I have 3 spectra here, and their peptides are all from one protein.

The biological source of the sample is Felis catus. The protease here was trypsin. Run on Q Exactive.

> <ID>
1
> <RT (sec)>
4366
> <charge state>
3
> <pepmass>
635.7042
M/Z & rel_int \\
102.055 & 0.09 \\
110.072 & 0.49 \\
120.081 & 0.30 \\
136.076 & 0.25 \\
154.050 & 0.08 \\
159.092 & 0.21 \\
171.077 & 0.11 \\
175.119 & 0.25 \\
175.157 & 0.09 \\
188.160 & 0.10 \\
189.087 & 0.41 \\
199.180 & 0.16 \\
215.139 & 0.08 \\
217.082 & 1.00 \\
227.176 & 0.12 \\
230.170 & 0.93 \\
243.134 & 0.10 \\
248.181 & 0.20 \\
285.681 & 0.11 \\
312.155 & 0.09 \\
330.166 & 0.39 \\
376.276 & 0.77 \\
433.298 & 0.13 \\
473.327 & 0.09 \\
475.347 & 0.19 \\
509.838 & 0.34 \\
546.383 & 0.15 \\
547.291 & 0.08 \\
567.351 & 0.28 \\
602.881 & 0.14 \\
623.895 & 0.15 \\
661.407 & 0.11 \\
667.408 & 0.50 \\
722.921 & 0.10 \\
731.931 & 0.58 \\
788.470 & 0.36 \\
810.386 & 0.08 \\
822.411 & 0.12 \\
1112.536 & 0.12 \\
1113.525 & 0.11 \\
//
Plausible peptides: {"SELLESLDK[+229.1629]DAVK[+229.1629]": "near certain"}
Ions assigned: Imm-E 102.06; a(2) 189.09; int. LL-CO 199.18; int. EL-CO 215.14; b(2) 217.08; int. LL 227.18; intact tag 230.17; int. EL 243.13; b(3)-H2O 312.16; b(3) 330.17; y(1) 376.28; y(2) 475.35; y(5)^2 509.84; y(3) 546.38; y(6)^2 567.35; y(7)^2 623.90; y(4) 661.41; y(8)^2 667.41; y(9)-H2O^2 722.92; y(9)^2 731.93; y(10)^2 788.47

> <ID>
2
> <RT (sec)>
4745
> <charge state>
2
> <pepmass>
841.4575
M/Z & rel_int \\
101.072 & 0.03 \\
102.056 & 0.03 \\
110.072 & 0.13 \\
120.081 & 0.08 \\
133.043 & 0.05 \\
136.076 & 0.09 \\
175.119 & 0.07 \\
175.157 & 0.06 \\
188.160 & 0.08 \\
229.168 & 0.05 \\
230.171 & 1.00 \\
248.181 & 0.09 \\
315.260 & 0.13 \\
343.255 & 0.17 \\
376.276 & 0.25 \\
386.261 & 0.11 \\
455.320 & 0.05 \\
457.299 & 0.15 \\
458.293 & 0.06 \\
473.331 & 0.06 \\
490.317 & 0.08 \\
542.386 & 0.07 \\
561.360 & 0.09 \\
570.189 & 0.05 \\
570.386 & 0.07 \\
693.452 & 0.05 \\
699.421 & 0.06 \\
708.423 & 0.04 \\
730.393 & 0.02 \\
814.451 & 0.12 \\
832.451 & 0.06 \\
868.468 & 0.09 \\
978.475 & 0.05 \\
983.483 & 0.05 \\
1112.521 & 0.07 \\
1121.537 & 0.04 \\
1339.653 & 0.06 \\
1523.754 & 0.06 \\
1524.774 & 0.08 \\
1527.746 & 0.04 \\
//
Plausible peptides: {"[+229.1629]-INIEN[+0.9840]C[+57.0215]FANK[+229.1629]": "near certain"}
Ions assigned: Imm-E 102.06; Imm-F 120.08; Imm-C(cam) 133.04; intact tag 230.17; a(1) 315.26; b(1) 343.26; y(1) 376.28; b(2) 457.30; y(2) 490.32; a(3) 542.39; y(3) 561.36; b(3) 570.39; b(4) 699.42; y(4) 708.42; b(5) 814.45; precursor-H2O^2 832.45; y(5) 868.47; y(6) 983.48; y(7) 1112.52; b(7) 1121.54; y(9) 1339.65

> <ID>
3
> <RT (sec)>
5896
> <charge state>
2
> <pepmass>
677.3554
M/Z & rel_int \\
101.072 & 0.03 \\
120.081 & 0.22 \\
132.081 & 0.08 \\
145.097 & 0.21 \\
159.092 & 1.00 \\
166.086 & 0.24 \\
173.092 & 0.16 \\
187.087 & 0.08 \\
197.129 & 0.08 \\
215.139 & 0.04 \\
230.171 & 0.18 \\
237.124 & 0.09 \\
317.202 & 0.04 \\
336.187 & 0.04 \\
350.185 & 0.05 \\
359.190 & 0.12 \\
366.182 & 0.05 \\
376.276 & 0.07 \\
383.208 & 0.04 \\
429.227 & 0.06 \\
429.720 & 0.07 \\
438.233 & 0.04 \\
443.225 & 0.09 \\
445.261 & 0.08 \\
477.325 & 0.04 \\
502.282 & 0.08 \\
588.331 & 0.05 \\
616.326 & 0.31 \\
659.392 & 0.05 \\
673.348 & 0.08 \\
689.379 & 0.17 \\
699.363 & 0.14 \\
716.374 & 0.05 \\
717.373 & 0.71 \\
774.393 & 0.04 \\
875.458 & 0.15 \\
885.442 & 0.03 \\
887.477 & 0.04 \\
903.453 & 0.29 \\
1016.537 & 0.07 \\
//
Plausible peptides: {"[+229.1629]-SQGNTWLTAF": "near certain"}
Ions assigned: Imm-Q 101.07; Imm-F 120.08; int. TA-CO 145.10; Imm-W 159.09; y(1) 166.09; int. TA 173.09; int. LT-H2O 197.13; int. LT 215.14; intact tag 230.17; y(2) 237.12; b(1) 317.20; b(2) 445.26; b(3) 502.28; a(4) 588.33; b(4) 616.33; a(5) 689.38; b(5)-H2O 699.36; b(5) 717.37; a(6) 875.46; b(6)-H2O 885.44; b(6) 903.45; b(7) 1016.54

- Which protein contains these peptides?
  Pregnancy zone protein-like (PZP, A0ABI7YCX2).

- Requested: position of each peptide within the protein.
  INIENCFANK (556-565), SQGNTWLTAF (1042-1051), SELLESLDKDAVK (1172-1184).

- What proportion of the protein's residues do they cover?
  Coverage = 33/1485 residues = 2%.